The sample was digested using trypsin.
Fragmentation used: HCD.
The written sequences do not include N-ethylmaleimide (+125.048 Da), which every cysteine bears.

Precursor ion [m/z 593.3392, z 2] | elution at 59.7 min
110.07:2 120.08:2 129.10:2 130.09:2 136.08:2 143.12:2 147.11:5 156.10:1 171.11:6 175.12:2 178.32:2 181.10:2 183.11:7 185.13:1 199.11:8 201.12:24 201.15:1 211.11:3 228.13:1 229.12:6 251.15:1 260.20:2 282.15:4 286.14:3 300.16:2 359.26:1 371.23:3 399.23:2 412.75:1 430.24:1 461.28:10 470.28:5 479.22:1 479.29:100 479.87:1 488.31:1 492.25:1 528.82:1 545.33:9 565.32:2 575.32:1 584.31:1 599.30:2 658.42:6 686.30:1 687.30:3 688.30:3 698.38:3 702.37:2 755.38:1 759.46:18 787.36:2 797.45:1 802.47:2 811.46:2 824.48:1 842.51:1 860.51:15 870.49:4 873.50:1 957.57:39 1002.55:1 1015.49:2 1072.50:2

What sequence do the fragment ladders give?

Neutral precursor mass: 1184.664 Da, from m/z 593.3392 at charge 2+.

The y series is read from the C-terminus and starts from water plus a proton (19.018):
y1 147.11: +128.09 = K
y2 260.20: +113.09 = L/I
y3 359.26: +99.06 = V
y4 488.31: +129.05 = E
y5 545.33: +57.02 = G
y6 658.42: +113.09 = L/I
y7 759.46: +101.04 = T
y8 860.51: +101.05 = T
y9 957.57: +97.06 = P
Last y ion to whole peptide (MH+): 228.10 = a gap consistent with D + L/I, or E + V, or M + P, or N + N

For the b series, read from the N-terminus and start from a proton (1.007):
b2 229.12: +228.11 = a gap consistent with D + L/I, or E + V, or M + P
b? 698.38: +469.26 = a stretch of undetermined residues

From these steps alone: [gap 228.11]PTTLGEVLK. Read L as L or I.

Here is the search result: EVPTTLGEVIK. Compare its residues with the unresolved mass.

The gap of 228.11 is EV, calculated 228.111.
Peptide mass: 1184.665 Da (calculated).

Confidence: very strong
Peak annotations: 147.11 (y1); 260.20 (y2); 359.26 (y3); 488.31 (y4); 545.33 (y5); 658.42 (y6); 759.46 (y7); 860.51 (y8); 957.57 (y9); 479.29 (y9²⁺); 528.82 (y10²⁺); 229.12 (b2); 698.38 (b7); 129.10 (y1-H2O); 130.09 (y1-NH3); 371.23 (y7-H2O²⁺); 470.28 (y9-H2O²⁺); 211.11 (b2-H2O); 201.12 (a2); 143.12 (int LG-CO); 171.11 (int LG); 181.10 (int PT-H2O); 199.11 (int PT); 282.15 (int PTT-H2O); 286.14 (int GEV); 300.16 (int PTT); 399.23 (int VPTT); 599.30 (int PTTLGE)